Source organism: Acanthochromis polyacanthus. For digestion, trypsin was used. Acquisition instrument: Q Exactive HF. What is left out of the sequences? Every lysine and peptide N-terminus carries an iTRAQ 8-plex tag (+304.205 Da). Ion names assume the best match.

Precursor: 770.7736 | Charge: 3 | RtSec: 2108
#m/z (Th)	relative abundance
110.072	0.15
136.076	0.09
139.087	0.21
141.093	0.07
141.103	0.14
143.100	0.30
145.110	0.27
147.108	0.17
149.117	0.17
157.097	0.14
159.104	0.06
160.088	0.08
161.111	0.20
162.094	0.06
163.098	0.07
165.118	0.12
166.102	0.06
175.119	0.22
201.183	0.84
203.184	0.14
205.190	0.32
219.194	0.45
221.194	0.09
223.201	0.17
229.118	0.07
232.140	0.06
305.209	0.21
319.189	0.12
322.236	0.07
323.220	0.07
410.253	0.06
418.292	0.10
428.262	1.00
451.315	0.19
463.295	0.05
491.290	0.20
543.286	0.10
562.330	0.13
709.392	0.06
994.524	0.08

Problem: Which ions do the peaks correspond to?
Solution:
y(1)	175.119
y(2)	232.140
cleaved tag	305.209
y(4)-18	410.253
y(4)	428.262
a(1)	463.295
b(1)	491.290
y(5)	543.286
b(2)	562.330
b(3)	709.392
b(6)	994.524

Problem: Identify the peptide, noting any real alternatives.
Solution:
- WAFGIDEVLKDPVGR	confident

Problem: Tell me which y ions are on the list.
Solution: y1, y2, y4 and y5.